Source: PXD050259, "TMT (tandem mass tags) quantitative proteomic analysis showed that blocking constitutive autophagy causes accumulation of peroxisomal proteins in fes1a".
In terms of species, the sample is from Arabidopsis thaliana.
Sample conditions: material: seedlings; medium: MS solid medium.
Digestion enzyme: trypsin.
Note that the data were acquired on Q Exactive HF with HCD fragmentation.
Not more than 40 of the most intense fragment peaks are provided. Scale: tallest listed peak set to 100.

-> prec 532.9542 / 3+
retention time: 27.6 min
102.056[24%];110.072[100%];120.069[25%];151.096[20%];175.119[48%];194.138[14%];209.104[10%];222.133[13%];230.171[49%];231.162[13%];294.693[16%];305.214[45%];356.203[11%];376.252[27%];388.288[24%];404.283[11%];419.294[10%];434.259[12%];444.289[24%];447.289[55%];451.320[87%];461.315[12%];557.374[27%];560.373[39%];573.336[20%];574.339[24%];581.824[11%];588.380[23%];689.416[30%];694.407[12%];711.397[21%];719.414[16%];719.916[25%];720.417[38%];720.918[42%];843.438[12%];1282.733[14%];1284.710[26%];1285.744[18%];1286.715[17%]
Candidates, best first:
  [TMTpro]-AALEC[Carbamidomethyl]C[Carbamidomethyl]HK[TMTpro] (prob. 0.99)
Chemical formula: C55[13C]14H115N15[15N]4O19S2; Monoisotopic mass: 1595.8409 Da; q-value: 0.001; Measured neutral mass: 1595.841 Da
What each peak is: 110.072 imm. H; 451.320 y1; 447.289 b2; 305.214 tag ion; 560.373 b3; 689.416 b4; 376.252 b1; 102.056 imm. E; 588.380 y2; 294.693 y2²⁺; 419.294 a2